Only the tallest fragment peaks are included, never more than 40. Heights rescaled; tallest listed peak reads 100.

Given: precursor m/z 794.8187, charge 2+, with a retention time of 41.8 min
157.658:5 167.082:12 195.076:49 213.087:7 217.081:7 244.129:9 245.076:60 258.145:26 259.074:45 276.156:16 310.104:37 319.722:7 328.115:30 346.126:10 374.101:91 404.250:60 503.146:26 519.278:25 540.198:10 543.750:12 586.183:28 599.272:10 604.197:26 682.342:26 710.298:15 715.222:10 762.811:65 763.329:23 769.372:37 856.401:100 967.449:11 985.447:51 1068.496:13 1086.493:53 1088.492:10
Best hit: (pyro)-QM(ox)EETDSSYDKEK
Confidence: firm
Not ruled out: none
Formula: C64H97N15O30S | Theoretical neutral mass: 1587.6246 Da | Share of listed intensity explained: 42% | Bond coverage: 7 of 12 | Precursor neutral mass: 1587.623 Da
Peak annotations: 195.076 (b2-CH4SO+), 258.145 (y2-H2O+), 259.074 (b2+), 276.156 (y2+), 328.115 (int(ETD-H2O)), 346.126 (int(ETD)), 404.250 (y3+), 519.278 (y4+), 682.342 (y5+), 715.222 (b6-H2O+), 769.372 (y6+), 856.401 (y7+)

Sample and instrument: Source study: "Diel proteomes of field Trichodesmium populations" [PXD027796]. The sample: organism: Trichodesmium; material: colonies of mixed morphology; setting: open ocean surface, subtropical Atlantic; extract: SDS protein extract, tryptic digest. Enzyme used for proteolysis: trypsin. Measurements were performed with Q Exactive HF as the instrument.